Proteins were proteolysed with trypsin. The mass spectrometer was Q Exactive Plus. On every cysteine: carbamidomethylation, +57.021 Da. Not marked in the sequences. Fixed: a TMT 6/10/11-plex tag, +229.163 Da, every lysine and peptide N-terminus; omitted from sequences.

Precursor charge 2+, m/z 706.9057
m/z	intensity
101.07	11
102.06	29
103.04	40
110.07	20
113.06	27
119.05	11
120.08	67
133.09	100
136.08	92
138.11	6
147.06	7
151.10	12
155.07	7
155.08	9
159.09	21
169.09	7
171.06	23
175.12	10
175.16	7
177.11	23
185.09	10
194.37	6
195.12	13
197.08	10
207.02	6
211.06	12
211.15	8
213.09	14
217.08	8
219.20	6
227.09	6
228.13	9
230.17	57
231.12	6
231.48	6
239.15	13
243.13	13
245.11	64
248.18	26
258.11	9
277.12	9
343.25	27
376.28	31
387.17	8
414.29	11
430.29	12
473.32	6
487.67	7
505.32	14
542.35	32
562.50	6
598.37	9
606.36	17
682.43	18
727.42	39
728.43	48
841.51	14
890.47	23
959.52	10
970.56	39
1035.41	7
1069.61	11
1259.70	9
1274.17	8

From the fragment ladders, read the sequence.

The precursor ion at m/z 706.9057 carries charge 2+, so its neutral mass is 1411.797 Da.

The b ions, taken from the N-terminus, build up from a proton (1.007):
b1 343.25: +342.24 = L/I with the terminal +229.16
b2 414.29: +71.04 = A
b3 542.35: +128.06 = Q
b4 728.43: +186.08 = W
b5 841.51: +113.08 = L/I
b6 970.56: +129.05 = E
Taking water and the last b ion from MH+ leaves 424.23 = an unresolved gap

These singly charged ions give only part of the sequence: LAQWLE<gap 424.23>. L stands for leucine or isoleucine, which have the same mass.

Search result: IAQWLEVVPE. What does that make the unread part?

- VVPE: calculated 424.232, observed 424.23
Calculated mass 1411.791 Da; observed 1411.797 Da.

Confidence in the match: confident
Peak assignments: 245.11 -> y2, 343.25 -> b1, 414.29 -> b2, 542.35 -> b3, 728.43 -> b4, 841.51 -> b5, 970.56 -> b6, 1069.61 -> b7, 101.07 -> imm. Q, 102.06 -> imm. E, 159.09 -> imm. W, 230.17 -> intact tag